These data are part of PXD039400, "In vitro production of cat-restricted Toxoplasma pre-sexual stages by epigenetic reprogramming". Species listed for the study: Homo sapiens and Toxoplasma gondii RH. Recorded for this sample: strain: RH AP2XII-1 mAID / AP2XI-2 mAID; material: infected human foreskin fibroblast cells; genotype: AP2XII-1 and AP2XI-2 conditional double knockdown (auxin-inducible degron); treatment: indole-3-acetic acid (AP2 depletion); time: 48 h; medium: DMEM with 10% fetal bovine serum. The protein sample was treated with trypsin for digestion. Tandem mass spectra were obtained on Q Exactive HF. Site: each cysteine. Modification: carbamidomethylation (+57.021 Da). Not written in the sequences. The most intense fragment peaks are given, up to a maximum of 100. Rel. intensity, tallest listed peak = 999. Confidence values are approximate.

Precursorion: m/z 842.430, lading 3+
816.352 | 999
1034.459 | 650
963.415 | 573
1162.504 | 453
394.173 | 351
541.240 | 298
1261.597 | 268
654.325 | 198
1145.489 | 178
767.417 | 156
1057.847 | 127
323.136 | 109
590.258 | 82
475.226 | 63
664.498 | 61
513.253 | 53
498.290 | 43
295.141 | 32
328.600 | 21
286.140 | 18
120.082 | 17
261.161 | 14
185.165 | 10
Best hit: (pyro)-QNPAFIIVLGDLVQAFPEDEGNR
How sure: 99%
Competing matches: nothing close
Molecular formula: C114H173N29O36
Calculated mass: 2524.2598 Da
Explained intensity: 93%
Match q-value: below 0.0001
Order not fixed by the main ion series: Q1-P3, V8-L12, P17-E18, E20-R23
Assigned peaks: {"y4+": 475.226, "y5+": 590.258, "y7+": 816.352, "y8+": 963.415, "y9+": 1034.459, "y10+": 1162.504, "y11+": 1261.597, "b3+": 323.136, "b4+": 394.173, "b5+": 541.240, "b6+": 654.325, "b7+": 767.417, "y10-NH3+": 1145.489, "a3+": 295.141, "int. FI": 261.161, "int. LGD": 286.140, "F immonium": 120.082}